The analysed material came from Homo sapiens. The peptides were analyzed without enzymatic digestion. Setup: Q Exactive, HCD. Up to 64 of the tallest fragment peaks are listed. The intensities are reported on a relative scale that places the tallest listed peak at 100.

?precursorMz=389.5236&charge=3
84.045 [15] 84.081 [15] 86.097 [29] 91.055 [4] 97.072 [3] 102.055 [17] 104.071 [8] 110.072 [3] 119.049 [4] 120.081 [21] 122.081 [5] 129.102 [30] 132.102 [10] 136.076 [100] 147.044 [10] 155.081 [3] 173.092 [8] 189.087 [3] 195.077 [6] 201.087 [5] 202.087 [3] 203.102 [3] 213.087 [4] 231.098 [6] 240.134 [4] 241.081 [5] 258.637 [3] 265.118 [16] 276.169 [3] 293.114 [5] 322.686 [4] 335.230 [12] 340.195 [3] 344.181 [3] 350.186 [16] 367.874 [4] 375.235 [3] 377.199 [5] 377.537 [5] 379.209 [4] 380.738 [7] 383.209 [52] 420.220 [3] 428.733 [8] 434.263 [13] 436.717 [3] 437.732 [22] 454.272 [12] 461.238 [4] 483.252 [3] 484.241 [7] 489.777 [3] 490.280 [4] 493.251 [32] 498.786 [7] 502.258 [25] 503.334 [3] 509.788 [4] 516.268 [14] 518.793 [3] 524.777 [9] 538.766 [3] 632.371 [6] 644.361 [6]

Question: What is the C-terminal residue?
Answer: Phenylalanine, i.e. F.

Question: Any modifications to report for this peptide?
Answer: None to report.

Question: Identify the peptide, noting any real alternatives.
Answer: YETEKHRGF
Probability: 0.99

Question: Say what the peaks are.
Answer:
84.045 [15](imm. E-H2O) 84.081 [15](imm. K-NH3) 86.097 [29](unassigned) 91.055 [4](unassigned) 97.072 [3](unassigned) 102.055 [17](imm. E) 104.071 [8](unassigned) 110.072 [3](imm. H) 119.049 [4](unassigned) 120.081 [21](imm. F) 122.081 [5](unassigned) 129.102 [30](unassigned) 132.102 [10](unassigned) 136.076 [100](imm. Y) 147.044 [10](unassigned) 155.081 [3](unassigned) 173.092 [8](unassigned) 189.087 [3](unassigned) 195.077 [6](unassigned) 201.087 [5](unassigned) 202.087 [3](unassigned) 203.102 [3](unassigned) 213.087 [4](unassigned) 231.098 [6](unassigned) 240.134 [4](unassigned) 241.081 [5](unassigned) 258.637 [3](y_4++) 265.118 [16](a_2) 276.169 [3](unassigned) 293.114 [5](b_2) 322.686 [4](y_5++) 335.230 [12](unassigned) 340.195 [3](unassigned) 344.181 [3](unassigned) 350.186 [16](unassigned) 367.874 [4](unassigned) 375.235 [3](unassigned) 377.199 [5](unassigned) 377.537 [5](unassigned) 379.209 [4](y_3) 380.738 [7](unassigned) 383.209 [52](unassigned) 420.220 [3](unassigned) 428.733 [8](unassigned) 434.263 [13](unassigned) 436.717 [3](unassigned) 437.732 [22](y_7++) 454.272 [12](unassigned) 461.238 [4](unassigned) 483.252 [3](unassigned) 484.241 [7](unassigned) 489.777 [3](unassigned) 490.280 [4](unassigned) 493.251 [32](y_8-H2O++) 498.786 [7](unassigned) 502.258 [25](y_8++) 503.334 [3](unassigned) 509.788 [4](unassigned) 516.268 [14](y_4) 518.793 [3](unassigned) 524.777 [9](unassigned) 538.766 [3](unassigned) 632.371 [6](unassigned) 644.361 [6](y_5)